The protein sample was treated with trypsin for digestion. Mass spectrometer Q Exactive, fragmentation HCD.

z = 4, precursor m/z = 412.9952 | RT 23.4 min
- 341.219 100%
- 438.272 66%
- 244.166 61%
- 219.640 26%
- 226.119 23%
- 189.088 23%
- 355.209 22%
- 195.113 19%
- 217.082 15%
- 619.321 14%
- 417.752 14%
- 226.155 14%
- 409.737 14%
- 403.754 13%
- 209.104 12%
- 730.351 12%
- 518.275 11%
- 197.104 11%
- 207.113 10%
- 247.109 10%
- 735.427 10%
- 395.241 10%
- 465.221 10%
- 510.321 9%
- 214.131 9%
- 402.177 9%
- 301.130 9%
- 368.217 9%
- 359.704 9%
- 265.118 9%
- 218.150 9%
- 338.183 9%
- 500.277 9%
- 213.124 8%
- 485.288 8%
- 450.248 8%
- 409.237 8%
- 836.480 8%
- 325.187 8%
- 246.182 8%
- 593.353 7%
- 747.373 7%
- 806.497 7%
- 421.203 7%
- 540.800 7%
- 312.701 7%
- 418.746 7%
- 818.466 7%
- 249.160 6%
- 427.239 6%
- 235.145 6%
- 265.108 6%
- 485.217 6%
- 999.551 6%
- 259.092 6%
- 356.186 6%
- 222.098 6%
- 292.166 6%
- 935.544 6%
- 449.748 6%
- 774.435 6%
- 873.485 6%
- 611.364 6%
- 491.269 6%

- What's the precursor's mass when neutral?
  Take the m/z, subtract 1.00728, multiply what remains by 4, and you get 1647.952 Da.

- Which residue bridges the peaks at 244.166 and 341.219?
  Taking the difference yields 97.053, in agreement with proline (P), residue mass 97.053.

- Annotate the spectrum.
  244.166: y2+, 341.219: y3+, 438.272: y4+, 219.640: y4++, 214.131: b2+, 510.321: b5+, 735.427: b7+, 368.217: b7++, 417.752: b8++, 226.155: y2-H2O+, 197.104: b2-NH3+, 359.704: b7-NH3++, 409.237: b8-NH3++, 540.800: b10-H2O++, 195.113: int(PP), 226.119: int(PQ), 247.109: int(YT-H2O), 265.118: int(YT), 292.166: int(PPP), 325.187: int(PQV)

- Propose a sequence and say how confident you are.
  GRPKAPQVYTIPPPK
Certainty: very strong
Alternative assignments: none found

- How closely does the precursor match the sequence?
  theoretical_mz=412.9938; error=+3.4 ppm.

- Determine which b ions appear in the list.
  b2, b5, b7 and b8.